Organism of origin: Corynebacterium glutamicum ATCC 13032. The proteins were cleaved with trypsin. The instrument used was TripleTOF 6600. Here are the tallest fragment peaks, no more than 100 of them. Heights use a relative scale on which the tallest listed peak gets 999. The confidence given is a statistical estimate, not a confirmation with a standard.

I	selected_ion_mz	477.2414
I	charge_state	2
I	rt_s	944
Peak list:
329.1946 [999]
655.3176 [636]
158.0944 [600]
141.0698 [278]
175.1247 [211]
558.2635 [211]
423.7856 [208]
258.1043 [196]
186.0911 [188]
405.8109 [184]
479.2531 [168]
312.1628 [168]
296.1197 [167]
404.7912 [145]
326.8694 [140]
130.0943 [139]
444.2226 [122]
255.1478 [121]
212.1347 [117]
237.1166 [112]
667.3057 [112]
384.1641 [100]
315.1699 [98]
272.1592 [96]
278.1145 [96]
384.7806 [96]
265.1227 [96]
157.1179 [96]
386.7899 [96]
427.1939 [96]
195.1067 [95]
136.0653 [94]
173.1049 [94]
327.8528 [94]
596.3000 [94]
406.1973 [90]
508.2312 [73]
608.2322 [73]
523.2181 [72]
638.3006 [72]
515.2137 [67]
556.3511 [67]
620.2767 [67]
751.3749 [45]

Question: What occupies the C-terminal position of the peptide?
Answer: Arginine, R.

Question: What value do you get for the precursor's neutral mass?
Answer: First m/z − 1.00728, then × 2: 952.468 Da.

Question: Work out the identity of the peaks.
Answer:
y3 +GPR: 329.1946
y4 +D: 444.2226
y5 +N: 558.2635
y6 +P: 655.3176
y2-NH3: 255.1478
y3-NH3: 312.1628
y4-NH3: 427.1939
y6-NH3: 638.3006
y7-NH3: 751.3749
a2: 158.0944

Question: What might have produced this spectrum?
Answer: NALPNDGPR (confidence 0.99)

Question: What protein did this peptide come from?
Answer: Acetate kinase (ackA, P77845), residues 359 to 367.

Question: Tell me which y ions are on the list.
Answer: y3, y4, y5 and y6.